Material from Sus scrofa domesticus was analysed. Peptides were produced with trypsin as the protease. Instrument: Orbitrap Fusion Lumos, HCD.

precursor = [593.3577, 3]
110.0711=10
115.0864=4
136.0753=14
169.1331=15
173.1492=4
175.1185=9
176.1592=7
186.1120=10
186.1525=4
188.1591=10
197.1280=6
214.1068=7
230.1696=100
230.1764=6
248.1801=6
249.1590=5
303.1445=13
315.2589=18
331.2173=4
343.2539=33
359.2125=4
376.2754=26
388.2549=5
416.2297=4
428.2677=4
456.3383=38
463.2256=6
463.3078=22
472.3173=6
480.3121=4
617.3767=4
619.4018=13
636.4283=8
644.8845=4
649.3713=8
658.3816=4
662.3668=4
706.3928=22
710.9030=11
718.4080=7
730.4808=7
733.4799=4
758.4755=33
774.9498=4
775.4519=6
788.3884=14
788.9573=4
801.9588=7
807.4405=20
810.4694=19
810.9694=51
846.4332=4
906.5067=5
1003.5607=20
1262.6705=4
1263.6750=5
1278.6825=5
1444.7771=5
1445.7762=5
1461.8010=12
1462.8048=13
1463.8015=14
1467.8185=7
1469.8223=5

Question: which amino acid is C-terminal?
The residue is lysine (K).

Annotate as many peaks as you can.
376.2754 y1 +K(tmt), 463.3078 y2 +S, 649.3713 y4 +GE, 706.3928 y5 +G, 807.4405 y6 +T, 906.5067 y7 +V, 1003.5607 y8 +P, 718.4080 y11^2 +IYR, 343.2539 b1 +(tmt)-I, 456.3383 b2 +I, 619.4018 b3 +Y, 388.2549 b4^2 +R, 658.3816 b10^2, 758.4755 b4-NH3, 428.2677 b5-NH3^2, 315.2589 a1, 136.0753 imm Y, 230.1696 tag ion

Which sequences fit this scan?
(tmt)-IIYRPVTGGESK(tmt) (confident, 99%)

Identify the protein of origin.
Collagen alpha-1(XII) chain (COL12A1, A0A4X1UX90), residues 756 to 767; it is shared, with other genes numbering 3.

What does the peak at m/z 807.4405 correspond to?
That peak, m/z 807.4405, is y6: the last 6 residues (TGGESK), charge 1+.